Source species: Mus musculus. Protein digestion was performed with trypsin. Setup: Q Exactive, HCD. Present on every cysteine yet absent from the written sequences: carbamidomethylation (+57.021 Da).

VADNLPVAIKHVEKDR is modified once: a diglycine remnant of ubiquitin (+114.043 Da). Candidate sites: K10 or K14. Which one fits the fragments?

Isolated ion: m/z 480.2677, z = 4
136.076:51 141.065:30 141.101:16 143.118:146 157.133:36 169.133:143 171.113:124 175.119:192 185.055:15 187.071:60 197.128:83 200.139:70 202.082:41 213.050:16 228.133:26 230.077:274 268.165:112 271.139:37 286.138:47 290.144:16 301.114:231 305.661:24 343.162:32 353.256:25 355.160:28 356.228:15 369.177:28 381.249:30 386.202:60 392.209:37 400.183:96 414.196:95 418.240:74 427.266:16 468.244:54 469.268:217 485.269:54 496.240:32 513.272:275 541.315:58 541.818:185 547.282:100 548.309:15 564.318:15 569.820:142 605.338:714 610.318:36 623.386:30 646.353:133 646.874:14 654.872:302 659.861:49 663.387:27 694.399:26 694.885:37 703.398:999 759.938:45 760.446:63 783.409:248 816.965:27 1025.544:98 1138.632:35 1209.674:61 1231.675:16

The site that agrees with y3+ at 418.240, y4+ at 547.282 and y6+ at 783.409 is K10 and not K14. The modification lies on K10, hence VADNLPVAIK(+114.04)HVEKDR.

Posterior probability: 0.99
Ion assignments:
m/z 703.398: y11++
m/z 605.338: y9++
m/z 654.872: y10++
m/z 230.077: internal-DN
m/z 783.409: y6+
m/z 301.114: internal-ADN
m/z 469.268: y11+++
m/z 175.119: y1+
m/z 143.118: a2+
m/z 169.133: internal-PV-CO
m/z 569.820: y8++
m/z 646.353: y5+
m/z 171.113: b2+
m/z 268.165: internal-PVA
m/z 547.282: y4+
m/z 1025.544: y7+
m/z 400.183: b4+
m/z 414.196: internal-ADNL
m/z 197.128: internal-PV
m/z 418.240: y3+
m/z 200.139: internal-NL-CO
m/z 760.446: internal-PVAIK(+114.04)H
m/z 1209.674: y9+
m/z 187.071: internal-AD
m/z 286.138: b3+
m/z 759.938: y12++
m/z 202.082: internal-DN-CO
m/z 694.885: y11-NH3++
m/z 392.209: y6++
m/z 610.318: b6+
m/z 1138.632: y8+
m/z 496.240: b5-NH3+
m/z 343.162: internal-DNL
m/z 623.386: internal-PVAIK(+114.04)
m/z 381.249: internal-LPVA
m/z 816.965: y13++
m/z 228.133: internal-NL
m/z 694.399: y11-H2O++
m/z 290.144: y2+
m/z 427.266: internal-AIK(+114.04)
m/z 356.228: internal-IK(+114.04)